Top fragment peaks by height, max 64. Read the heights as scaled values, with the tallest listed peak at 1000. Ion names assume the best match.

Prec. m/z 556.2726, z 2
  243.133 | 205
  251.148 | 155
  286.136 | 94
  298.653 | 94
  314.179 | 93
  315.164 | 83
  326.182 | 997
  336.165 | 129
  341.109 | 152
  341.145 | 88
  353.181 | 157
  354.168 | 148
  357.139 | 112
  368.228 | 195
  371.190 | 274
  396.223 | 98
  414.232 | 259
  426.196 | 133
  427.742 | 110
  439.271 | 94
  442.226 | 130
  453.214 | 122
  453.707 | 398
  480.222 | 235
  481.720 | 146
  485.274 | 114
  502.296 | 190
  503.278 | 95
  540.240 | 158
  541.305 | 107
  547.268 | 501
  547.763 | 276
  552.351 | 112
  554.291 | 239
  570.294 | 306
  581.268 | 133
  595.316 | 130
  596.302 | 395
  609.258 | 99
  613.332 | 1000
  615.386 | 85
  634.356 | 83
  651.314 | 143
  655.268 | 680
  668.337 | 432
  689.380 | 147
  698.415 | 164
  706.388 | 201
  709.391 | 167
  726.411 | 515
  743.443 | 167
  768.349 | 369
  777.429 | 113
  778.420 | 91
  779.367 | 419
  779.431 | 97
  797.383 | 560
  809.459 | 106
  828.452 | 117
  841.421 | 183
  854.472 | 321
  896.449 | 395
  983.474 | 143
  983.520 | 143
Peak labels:
326.182 → y3
439.271 → y4
554.291 → y5
668.337 → y6
797.383 → y7
896.449 → y8
983.474 → y9
315.164 → b3
651.314 → y6-NH3
779.367 → y7-H2O
426.196 → b4-H2O
540.240 → b5-H2O
655.268 → b6-H2O
768.349 → b7-H2O
453.214 → b8-H2O 2+
453.707 → b8-NH3 2+
481.720 → b9-H2O 2+
547.268 → parent-H2O 2+
547.763 → parent-NH3 2+
251.148 → IH internal
480.222 → NDIH internal
Sequences that fit:
1) QSVENDIHGL (99%)
Chemical formula: C46H74N14O18
Calculated monoisotopic mass: 1110.5306 Da
Error: +0.1 ppm
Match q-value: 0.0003
Taxon: Homo sapiens
Observed mass: 1110.531 Da
Peptide ends: one end was not made by the enzyme

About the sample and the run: The specimen is from Homo sapiens. Sample conditions: strain: FreeStyle 293-F; material: cells; treatment: vehicle (DMSO); time: 10 min. The protease here was trypsin.